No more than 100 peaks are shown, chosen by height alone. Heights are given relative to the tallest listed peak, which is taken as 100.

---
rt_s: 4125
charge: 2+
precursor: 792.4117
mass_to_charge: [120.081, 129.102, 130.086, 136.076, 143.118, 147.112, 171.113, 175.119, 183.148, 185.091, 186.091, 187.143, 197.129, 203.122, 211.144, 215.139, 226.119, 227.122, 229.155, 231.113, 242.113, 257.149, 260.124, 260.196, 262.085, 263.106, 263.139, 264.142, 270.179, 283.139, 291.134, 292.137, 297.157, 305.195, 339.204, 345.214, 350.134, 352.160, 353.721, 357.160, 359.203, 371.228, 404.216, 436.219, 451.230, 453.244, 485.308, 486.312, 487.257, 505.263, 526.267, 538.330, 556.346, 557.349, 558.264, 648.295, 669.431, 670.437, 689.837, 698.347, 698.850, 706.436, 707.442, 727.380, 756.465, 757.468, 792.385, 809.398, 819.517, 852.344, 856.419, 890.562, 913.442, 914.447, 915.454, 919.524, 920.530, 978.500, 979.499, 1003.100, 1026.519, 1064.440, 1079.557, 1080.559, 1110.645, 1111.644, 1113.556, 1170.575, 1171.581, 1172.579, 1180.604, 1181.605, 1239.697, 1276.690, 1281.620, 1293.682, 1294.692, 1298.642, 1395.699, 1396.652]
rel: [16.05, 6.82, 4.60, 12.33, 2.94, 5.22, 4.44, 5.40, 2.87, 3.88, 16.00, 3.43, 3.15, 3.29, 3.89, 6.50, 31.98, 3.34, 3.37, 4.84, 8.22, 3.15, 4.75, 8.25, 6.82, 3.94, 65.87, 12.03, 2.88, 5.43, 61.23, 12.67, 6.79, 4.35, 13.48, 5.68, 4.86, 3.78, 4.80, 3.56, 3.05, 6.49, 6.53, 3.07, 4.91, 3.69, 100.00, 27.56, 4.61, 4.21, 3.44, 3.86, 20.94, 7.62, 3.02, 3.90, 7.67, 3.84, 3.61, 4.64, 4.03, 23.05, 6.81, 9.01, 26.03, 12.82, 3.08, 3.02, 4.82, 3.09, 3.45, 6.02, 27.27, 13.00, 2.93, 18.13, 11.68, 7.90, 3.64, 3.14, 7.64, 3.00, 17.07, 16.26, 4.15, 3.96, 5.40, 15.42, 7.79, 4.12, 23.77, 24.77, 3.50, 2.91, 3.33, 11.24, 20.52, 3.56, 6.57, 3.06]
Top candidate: FE[Methyl]LTC[Carbamidomethyl]YSLAPQIK
Confidence in the match: fairly high
Monoisotopic mass: 1582.8065 Da
Precursor mass error: +1.5 ppm
Species: Mus musculus
Assigned peaks: [(120.081, "imm F"), (129.102, "y1-H2O"), (130.086, "y1-NH3"), (136.076, "imm Y"), (147.112, "y1"), (187.143, "internal LT-CO"), (197.129, "internal LT-H2O"), (215.139, "internal LT"), (226.119, "internal PQ"), (227.122, "internal PQ isotope"), (229.155, "internal E[Methyl]L-CO"), (257.149, "internal E[Methyl]L"), (260.196, "y2"), (262.085, "internal TC[Carbamidomethyl]"), (263.139, "a2"), (264.142, "a2 isotope"), (291.134, "b2"), (292.137, "b2 isotope"), (297.157, "internal APQ"), (339.204, "internal PQI"), (371.228, "y3-NH3"), (404.216, "b3"), (485.308, "y4"), (486.312, "y4 isotope"), (487.257, "b4-H2O"), (505.263, "b4"), (556.346, "y5"), (557.349, "y5 isotope"), (669.431, "y6"), (670.437, "y6 isotope"), (756.465, "y7"), (757.468, "y7 isotope"), (919.524, "y8"), (920.530, "y8 isotope"), (1079.557, "y9"), (1080.559, "y9 isotope"), (1180.604, "y10"), (1181.605, "y10 isotope"), (1293.682, "y11")]

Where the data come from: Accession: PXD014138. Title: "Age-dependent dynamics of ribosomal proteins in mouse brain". The sample was sourced from Mus musculus. Recorded for this sample: strain: CD-1 IGS. The proteins had been digested by trypsin. Measured on Orbitrap Fusion.